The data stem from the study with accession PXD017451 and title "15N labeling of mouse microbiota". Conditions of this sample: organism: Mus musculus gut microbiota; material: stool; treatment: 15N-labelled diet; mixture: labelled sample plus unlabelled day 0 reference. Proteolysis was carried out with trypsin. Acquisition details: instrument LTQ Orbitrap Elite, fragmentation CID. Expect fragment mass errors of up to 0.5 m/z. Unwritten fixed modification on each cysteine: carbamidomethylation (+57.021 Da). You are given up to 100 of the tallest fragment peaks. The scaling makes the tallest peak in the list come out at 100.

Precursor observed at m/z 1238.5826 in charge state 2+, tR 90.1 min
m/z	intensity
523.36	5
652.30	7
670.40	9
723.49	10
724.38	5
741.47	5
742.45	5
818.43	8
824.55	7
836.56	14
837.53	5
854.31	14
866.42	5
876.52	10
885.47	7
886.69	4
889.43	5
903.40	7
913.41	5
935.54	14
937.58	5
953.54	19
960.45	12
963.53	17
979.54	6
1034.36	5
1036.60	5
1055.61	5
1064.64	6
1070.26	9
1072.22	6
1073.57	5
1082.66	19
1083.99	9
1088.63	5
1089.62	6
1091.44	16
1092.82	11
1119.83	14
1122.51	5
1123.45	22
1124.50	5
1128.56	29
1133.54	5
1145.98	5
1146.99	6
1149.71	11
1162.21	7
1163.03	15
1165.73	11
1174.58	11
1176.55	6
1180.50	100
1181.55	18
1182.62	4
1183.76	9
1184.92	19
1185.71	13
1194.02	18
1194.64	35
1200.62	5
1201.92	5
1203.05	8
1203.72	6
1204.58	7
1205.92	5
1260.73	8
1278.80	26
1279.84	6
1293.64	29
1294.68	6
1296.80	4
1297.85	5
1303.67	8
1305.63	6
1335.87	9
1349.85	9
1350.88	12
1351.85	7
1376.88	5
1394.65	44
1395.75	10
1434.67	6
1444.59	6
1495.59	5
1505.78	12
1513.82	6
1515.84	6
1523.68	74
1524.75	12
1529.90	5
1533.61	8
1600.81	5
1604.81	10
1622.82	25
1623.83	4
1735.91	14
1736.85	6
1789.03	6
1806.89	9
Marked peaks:
* 523.36 = b5-H2O
* 652.30 = b6-H2O
* 670.40 = b6
* 723.49 = b7-H2O
* 741.47 = b7
* 836.56 = b8-H2O
* 876.52 = y9
* 935.54 = b9-H2O
* 953.54 = b9
* 963.53 = y10
* 1064.64 = b10-H2O
* 1082.66 = b10
* 1123.45 = y11
* 1124.50 = y11 isotope
* 1128.56 = b22^2
* 1165.73 = b11-H2O
* 1180.50 = y12
* 1181.55 = y12 isotope
* 1183.76 = b11
* 1278.80 = b12-H2O
* 1293.64 = y13
* 1294.68 = y13 isotope
* 1296.80 = b12
* 1394.65 = y14
* 1395.75 = y14 isotope
* 1513.82 = b14
* 1523.68 = y15
* 1524.75 = y15 isotope
* 1600.81 = b15
* 1604.81 = y16-H2O
* 1622.82 = y16
* 1623.83 = y16 isotope
* 1735.91 = y17
* 1736.85 = y17 isotope
* 1806.89 = y18
Putative IDs:
  EGIIQEALVETIGCSGMTHSAAMA | 99%
PTMs: only the fixed ones
Precursor error: +2.5 ppm
Explained intensity: 54%
Cleavages seen: 11 of 23
Peptide ends: one end was not made by the enzyme
Stretches of unproven order: E1-E6, G16-A22, M23-A24